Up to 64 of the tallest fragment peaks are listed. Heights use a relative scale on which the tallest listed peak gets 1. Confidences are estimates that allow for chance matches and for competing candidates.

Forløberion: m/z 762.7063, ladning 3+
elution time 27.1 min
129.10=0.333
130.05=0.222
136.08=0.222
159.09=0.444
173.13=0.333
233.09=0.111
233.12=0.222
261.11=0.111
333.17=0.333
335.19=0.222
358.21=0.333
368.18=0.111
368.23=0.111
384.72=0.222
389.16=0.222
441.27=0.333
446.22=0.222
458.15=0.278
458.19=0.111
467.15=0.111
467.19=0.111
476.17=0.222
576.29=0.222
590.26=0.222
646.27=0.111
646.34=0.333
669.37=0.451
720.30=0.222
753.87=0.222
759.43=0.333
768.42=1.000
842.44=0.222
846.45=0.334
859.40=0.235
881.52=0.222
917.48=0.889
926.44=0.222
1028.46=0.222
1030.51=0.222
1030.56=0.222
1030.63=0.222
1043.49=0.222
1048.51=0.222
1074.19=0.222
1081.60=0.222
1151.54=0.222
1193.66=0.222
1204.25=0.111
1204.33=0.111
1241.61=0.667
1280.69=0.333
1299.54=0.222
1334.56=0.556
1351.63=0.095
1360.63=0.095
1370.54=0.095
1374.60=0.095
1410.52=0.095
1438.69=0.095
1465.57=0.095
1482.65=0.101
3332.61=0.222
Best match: RGDNLIVLAEC[Carbamidomethyl]WNNDGTPNK
Confidence: highly likely
Next best: none close
Modified residues: carbamidomethylation on C11
Calculated monoisotopic mass: 2285.0859 Da
Mass error: +4.9 ppm
Matched intensity: 33%
Bond coverage: 8 of 19
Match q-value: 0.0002
Fragment assignments:
imm. W: 159.09
b6 2+: 335.19
y3: 358.21
b7 2+: 384.72
b8 2+: 441.27
b6: 669.37
b7: 768.42
y8: 859.40
b8: 881.52
y9-NH3: 1028.46
b10: 1081.60
b11: 1241.61
y11: 1334.56

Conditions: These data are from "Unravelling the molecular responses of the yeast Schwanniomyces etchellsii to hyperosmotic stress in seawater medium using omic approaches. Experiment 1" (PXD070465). Recorded for this sample: organism: Schwanniomyces etchellsii; strain: CECT 11406; material: yeast cells. Proteolytic enzyme: trypsin. Data acquired on TripleTOF 6600+.